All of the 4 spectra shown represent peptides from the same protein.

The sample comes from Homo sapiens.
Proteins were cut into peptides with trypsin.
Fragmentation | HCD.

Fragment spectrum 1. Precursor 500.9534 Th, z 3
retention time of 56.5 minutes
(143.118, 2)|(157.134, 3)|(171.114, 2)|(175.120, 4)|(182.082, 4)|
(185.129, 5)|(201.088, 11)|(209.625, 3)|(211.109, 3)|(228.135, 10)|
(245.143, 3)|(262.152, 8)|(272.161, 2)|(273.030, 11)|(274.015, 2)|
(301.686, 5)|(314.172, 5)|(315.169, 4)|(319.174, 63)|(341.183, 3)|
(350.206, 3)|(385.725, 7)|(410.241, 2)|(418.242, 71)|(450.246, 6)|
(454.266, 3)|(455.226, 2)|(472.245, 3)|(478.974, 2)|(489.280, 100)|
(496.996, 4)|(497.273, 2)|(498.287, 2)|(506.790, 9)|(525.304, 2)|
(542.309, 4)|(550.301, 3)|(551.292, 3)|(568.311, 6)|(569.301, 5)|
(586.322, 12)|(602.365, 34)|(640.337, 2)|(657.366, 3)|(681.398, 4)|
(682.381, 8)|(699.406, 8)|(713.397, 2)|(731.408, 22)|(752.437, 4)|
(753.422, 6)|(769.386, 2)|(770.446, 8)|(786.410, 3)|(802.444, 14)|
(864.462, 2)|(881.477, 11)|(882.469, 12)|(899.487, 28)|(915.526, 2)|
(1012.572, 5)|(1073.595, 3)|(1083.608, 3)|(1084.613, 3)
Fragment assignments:
m/z 175.120: y1 +R
m/z 262.152: y2 +S
m/z 319.174: y3 +G
m/z 418.242: y4 +V
m/z 209.625: y4²⁺
m/z 489.280: y5 +A
m/z 245.143: y5²⁺
m/z 602.365: y6 +L
m/z 301.686: y6²⁺
m/z 731.408: y7 +E
m/z 802.444: y8 +A
m/z 915.526: y9 +L
m/z 1073.595: y11 +SA
m/z 228.135: b2 +LN
m/z 315.169: b3 +S
m/z 586.322: b6 +LSA
m/z 699.406: b7 +L
m/z 770.446: b8 +A
m/z 899.487: b9 +E
m/z 1012.572: b10 +L
m/z 1083.608: b11 +A
m/z 713.397: y7-H2O
m/z 211.109: b2-NH3
m/z 410.241: b4-H2O
m/z 497.273: b5-H2O
m/z 568.311: b6-H2O
m/z 569.301: b6-NH3
m/z 681.398: b7-H2O
m/z 682.381: b7-NH3
m/z 752.437: b8-H2O
m/z 753.422: b8-NH3
m/z 881.477: b9-H2O
m/z 143.118: int(AV-CO)
m/z 157.134: int(AL-CO)
m/z 171.114: int(AV)
m/z 185.129: int(AL)
m/z 201.088: int(AE)
m/z 272.161: int(LSA)
m/z 314.172: int(LAE)
m/z 1084.613: b11 iso1
Interpretation: LNSLSALAELAVGSR
Conf.: 99%
Alternative assignments: none close

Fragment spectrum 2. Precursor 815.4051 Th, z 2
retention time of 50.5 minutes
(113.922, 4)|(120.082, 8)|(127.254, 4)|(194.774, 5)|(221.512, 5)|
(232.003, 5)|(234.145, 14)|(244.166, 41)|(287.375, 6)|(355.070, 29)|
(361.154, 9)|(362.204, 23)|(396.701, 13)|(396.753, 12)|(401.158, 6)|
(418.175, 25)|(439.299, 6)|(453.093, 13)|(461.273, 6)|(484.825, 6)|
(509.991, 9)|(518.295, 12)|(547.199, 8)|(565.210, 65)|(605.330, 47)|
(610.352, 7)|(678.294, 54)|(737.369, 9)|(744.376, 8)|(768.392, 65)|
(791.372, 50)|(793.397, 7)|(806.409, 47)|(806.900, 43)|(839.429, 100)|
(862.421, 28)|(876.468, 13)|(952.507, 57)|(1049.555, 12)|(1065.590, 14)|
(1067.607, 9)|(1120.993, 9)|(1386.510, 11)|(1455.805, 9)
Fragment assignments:
m/z 234.145: y2 +SK
m/z 362.204: y3 +Q
m/z 461.273: y4 +V
m/z 518.295: y5 +G
m/z 605.330: y6 +S
m/z 768.392: y7 +Y
m/z 839.429: y8 +A
m/z 952.507: y9 +L
m/z 1065.590: y10 +L
m/z 565.210: b5
m/z 678.294: b6 +L
m/z 791.372: b7 +L
m/z 862.421: b8 +A
m/z 547.199: b5-H2O
m/z 120.082: imm F
Interpretation: (carb)-Q(deam)FGGMLLAYSGVQSK
Conf.: 99%
Alternative assignments: none close

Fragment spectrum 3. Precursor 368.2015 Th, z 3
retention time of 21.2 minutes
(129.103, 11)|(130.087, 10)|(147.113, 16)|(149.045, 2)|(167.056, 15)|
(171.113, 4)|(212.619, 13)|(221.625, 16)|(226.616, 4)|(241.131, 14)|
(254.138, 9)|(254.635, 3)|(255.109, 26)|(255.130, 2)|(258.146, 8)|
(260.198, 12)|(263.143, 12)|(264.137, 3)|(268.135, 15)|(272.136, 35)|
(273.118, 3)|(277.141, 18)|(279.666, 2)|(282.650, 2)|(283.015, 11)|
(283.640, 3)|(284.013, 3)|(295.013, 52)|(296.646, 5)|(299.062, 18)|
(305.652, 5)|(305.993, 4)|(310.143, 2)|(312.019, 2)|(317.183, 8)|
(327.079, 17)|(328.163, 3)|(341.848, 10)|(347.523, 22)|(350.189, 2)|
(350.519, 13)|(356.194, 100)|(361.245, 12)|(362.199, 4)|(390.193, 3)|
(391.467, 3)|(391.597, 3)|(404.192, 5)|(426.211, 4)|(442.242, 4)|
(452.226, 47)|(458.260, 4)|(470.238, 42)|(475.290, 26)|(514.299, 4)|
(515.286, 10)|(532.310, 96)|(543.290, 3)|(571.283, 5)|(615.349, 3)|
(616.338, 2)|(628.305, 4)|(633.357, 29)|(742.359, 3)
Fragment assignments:
m/z 147.113: y1 +K
m/z 260.198: y2 +L
m/z 361.245: y3 +T
m/z 475.290: y4 +N
m/z 532.310: y5 +G
m/z 633.357: y6 +T
m/z 317.183: y6²⁺
m/z 272.136: b2 +DR
m/z 470.238: b4 +PT
m/z 571.283: b5 +T
m/z 628.305: b6 +G
m/z 129.103: y1-H2O
m/z 130.087: y1-NH3
m/z 458.260: y4-NH3
m/z 514.299: y5-H2O
m/z 515.286: y5-NH3
m/z 258.146: y5-NH3²⁺
m/z 615.349: y6-H2O
m/z 255.109: b2-NH3
m/z 452.226: b4-H2O
m/z 226.616: b4-H2O²⁺
m/z 277.141: b5-H2O²⁺
m/z 305.652: b6-H2O²⁺
m/z 442.242: a4
m/z 543.290: a5
m/z 362.199: precursor-H2O³⁺
m/z 273.118: int(TGN)
Interpretation: DRPTTGNTLK
Conf.: 99%
Alternative assignments: none close

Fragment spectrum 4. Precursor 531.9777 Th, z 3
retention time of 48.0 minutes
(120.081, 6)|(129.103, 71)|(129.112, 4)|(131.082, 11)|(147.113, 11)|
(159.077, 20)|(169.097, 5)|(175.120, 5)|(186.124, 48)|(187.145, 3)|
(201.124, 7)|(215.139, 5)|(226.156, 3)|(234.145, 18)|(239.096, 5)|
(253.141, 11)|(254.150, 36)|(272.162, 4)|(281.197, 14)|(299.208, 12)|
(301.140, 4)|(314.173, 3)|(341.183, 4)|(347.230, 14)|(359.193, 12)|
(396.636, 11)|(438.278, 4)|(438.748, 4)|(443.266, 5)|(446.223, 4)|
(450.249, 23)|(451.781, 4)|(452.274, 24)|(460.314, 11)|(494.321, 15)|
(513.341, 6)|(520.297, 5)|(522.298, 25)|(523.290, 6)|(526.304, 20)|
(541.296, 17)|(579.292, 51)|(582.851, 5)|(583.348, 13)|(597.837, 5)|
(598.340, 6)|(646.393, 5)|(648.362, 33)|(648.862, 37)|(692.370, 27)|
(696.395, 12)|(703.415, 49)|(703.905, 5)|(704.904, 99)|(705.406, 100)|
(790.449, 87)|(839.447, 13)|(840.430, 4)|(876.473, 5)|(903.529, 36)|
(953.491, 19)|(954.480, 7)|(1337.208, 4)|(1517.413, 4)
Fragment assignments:
m/z 175.120: y1 +R
m/z 450.249: y3 +FQ
m/z 579.292: y4 +E
m/z 692.370: y5 +L
m/z 839.447: y6 +F
m/z 953.491: y7 +N
m/z 541.296: y8²⁺ +K
m/z 597.837: y9²⁺ +I
m/z 648.362: y10²⁺ +T
m/z 704.904: y11²⁺ +L
m/z 186.124: b2 +GK
m/z 299.208: b3 +L
m/z 513.341: b5 +TI
m/z 451.781: b8²⁺ +KNF
m/z 696.395: y11-NH3²⁺
m/z 169.097: b2-NH3
m/z 281.197: b3-H2O
m/z 443.266: b8-NH3²⁺
m/z 526.304: precursor-NH3³⁺
m/z 120.081: imm F
m/z 598.340: y9²⁺ iso1
m/z 648.862: y10²⁺ iso1
m/z 705.406: y11²⁺ iso1
Interpretation: GKLTIKNFLEFQR
Conf.: 99%
Alternative assignments: none close

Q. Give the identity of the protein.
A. Calcium uptake protein 1, mitochondrial (MICU1, Q9BPX6).

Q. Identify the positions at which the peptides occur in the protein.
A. LNSLSALAELAVGSR (4-18), DRPTTGNTLK (262-271), GKLTIKNFLEFQR (289-301), QFGGMLLAYSGVQSK (326-340).

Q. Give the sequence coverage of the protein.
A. 53 of 476 residues, which is 11%.